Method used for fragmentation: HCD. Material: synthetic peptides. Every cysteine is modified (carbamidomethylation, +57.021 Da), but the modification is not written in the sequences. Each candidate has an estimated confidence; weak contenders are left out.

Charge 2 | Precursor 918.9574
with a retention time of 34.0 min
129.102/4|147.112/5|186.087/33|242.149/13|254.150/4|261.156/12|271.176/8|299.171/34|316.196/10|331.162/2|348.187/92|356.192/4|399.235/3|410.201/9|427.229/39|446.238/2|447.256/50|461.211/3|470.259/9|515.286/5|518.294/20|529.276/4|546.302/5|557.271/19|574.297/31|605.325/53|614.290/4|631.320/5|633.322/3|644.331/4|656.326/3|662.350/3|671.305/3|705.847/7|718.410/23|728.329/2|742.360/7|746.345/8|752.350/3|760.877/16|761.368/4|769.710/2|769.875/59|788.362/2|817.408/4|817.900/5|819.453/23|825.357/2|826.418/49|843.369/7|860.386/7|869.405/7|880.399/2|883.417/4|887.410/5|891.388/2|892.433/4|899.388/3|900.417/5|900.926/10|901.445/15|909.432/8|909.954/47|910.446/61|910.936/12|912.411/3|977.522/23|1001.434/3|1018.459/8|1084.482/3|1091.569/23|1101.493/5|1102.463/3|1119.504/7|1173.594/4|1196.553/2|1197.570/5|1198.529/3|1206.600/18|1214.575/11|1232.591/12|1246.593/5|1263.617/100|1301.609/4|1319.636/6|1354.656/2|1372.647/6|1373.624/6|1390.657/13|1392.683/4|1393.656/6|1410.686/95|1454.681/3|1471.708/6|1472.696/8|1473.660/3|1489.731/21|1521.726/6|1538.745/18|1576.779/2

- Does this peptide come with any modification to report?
  No reportable modification.

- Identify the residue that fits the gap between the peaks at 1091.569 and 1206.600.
  Measured gap 115.031 versus residue mass 115.027: a match to aspartate (D).

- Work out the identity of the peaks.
    147.112 y1
  261.156 y2
  348.187 y3
  447.256 y4
  518.294 y5
  605.325 y6
  718.410 y7
  819.453 y8
  977.522 y10
  1091.569 y11
  1206.600 y12
  1263.617 y13
  1410.686 y14
  705.847 y14^2
  1538.745 y15
  769.875 y15^2
  826.418 y16^2
  186.087 b2
  299.171 b3
  427.229 b4
  574.297 b5
  631.320 b6
  746.345 b7
  860.386 b8
  1018.459 b10
  1119.504 b11
  1232.591 b12
  1390.657 b14
  1489.731 b15
  129.102 y1-H2O
  331.162 y3-NH3
  1246.593 y13-NH3
  1392.683 y14-H2O
  1393.656 y14-NH3
  1521.726 y15-NH3
  760.877 y15-H2O^2
  761.368 y15-NH3^2
  817.408 y16-H2O^2
  817.900 y16-NH3^2
  410.201 b4-NH3
  557.271 b5-NH3
  614.290 b6-NH3
  728.329 b7-H2O
  843.369 b8-NH3
  1001.434 b10-NH3
  1101.493 b11-H2O
  1214.575 b12-H2O
  1301.609 b13-H2O
  1372.647 b14-H2O
  1373.624 b14-NH3
  1471.708 b15-H2O
  1472.696 b15-NH3
  271.176 a3
  399.235 a4
  546.302 a5
  909.954 precursor-H2O^2
  910.446 precursor-NH3^2
  242.149 internal-IQ
  356.192 internal-NIQ
  446.238 internal-IQFG

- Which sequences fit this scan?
  ANIQFGDNGTTISAVSNK (prob. 99%)

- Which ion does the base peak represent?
  Ion: y13. m/z: 1263.617. Corresponds to the last 13 residues (GDNGTTISAVSNK), charge 1+.

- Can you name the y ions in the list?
  y1, y2, y3, y4, y5, y6, y7, y8, y10, y11, y12, y13, y14, y15 and y16.